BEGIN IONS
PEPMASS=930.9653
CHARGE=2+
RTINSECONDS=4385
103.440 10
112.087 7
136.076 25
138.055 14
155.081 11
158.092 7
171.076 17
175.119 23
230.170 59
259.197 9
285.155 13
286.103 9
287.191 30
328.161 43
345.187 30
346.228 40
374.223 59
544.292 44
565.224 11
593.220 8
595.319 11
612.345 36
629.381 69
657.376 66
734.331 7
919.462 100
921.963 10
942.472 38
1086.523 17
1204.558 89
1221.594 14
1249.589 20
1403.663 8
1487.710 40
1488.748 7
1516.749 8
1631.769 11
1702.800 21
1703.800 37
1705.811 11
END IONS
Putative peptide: (+229.16)-GSP(+15.99)GIP(+15.99)GDSGYPGLP(+15.99)GR 75%
Precursor neutral mass: 1859.916 Da
Assignments: R-NH3 immonium at 112.087 | Y immonium at 136.076 | internal-PG at 155.081 | y1-NH3 at 158.092 | internal-P(+15.99)G at 171.076 | y1 at 175.119 | intact tag at 230.170 | a1 at 259.197 | internal-P(+15.99)GD at 286.103 | b1 at 287.191 | y3-NH3 at 328.161 | y3 at 345.187 | a2 at 346.228 | b2 at 374.223 | b4 at 544.292 | internal-P(+15.99)GDSGY at 593.220 | y6-NH3 at 595.319 | y6 at 612.345 | a5 at 629.381 | b5 at 657.376 | y9 at 919.462 | prec-H2O^2 at 921.963 | b8 at 942.472 | b10 at 1086.523 | y12 at 1204.558 | a11 at 1221.594 | b11 at 1249.589 | b13 at 1403.663 | y15 at 1487.710 | a14 at 1488.748 | b14 at 1516.749

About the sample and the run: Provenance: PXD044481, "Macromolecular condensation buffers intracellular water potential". Organism: Mus musculus. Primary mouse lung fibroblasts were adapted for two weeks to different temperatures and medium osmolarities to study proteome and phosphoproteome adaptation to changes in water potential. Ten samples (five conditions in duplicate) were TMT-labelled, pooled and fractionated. Conditions of this sample: material: primary lung fibroblasts; tmt channels: control, hypoosmotic, hyperosmotic, low temperature, high temperature (duplicates) mixed in one run. Enzymatic digestion was performed using trypsin. These are HCD spectra acquired on Q Exactive.